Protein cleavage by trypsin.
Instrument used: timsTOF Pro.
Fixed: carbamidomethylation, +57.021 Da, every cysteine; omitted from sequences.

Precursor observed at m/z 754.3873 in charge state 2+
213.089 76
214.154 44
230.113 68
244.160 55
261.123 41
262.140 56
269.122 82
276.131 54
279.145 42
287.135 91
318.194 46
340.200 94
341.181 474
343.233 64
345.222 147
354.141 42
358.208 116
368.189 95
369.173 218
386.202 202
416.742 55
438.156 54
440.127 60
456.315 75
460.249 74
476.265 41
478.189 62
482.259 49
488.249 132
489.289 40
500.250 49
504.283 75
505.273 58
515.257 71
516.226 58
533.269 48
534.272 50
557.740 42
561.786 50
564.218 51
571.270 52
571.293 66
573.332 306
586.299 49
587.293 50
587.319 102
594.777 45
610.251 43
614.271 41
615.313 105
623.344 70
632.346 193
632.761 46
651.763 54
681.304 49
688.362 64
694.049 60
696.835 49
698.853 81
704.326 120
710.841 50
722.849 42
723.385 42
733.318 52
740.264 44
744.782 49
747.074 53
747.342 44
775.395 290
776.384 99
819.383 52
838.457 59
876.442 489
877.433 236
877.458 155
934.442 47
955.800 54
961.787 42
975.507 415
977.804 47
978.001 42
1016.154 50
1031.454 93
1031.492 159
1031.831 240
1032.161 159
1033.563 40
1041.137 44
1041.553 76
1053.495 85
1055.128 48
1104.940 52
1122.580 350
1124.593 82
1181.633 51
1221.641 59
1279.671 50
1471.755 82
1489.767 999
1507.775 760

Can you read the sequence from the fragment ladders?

Given a precursor m/z of 754.3873 and a charge of 2+, the neutral mass equals 1506.760 Da.

Reading from the C-terminal end, the y series starts at water plus a proton (19.018):
y(n) 345.222: +326.204 = residues not identified by this step
y(n) 460.249: +115.027 = D
y(n) 573.332: +113.083 = L/I
y(n) 688.362: +115.030 = D
y(n) 775.395: +87.033 = S
y(n) 876.442: +101.047 = T
y(n) 975.507: +99.065 = V
y(n) 1122.580: +147.073 = F
y(n) 1221.641: +99.061 = V
From the final y ion to the whole peptide (MH+): 286.13 = residues not identified by this step

b ladder (N-terminus first), start = proton (1.007):
b2 230.113: +229.106 = possibly Q + T (order not shown)
b3 287.135: +57.022 = G
b4 386.202: +99.067 = V
b5 533.269: +147.067 = F
b6 632.346: +99.077 = V

These singly charged ions give only part of the sequence: [gap 229.106]GVFVTSDLD[gap 326.204]. L is written for L/I.

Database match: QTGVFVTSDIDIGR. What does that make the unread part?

229.106: QT, 229.106 by calculation
326.204: IGR, 326.207 by calculation
The whole peptide comes to 1506.768 Da, against 1506.760 measured.

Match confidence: confident
Fragment ions:
- b2-17, 213.089
- b2, 230.113
- b3-18, 269.122
- b3, 287.135
- y3, 345.222
- a4, 358.208
- b4-18, 368.189
- b4-17, 369.173
- b4, 386.202
- y4, 460.249
- a5, 505.273
- b5-18, 515.257
- b5, 533.269
- y10^2+, 561.786
- y5, 573.332
- b6-17, 615.313
- b6, 632.346
- y6, 688.362
- y7, 775.395
- y8, 876.442
- y9, 975.507
- b10-17, 1031.492
- y10, 1122.580
- y11, 1221.641
- prec, 1507.775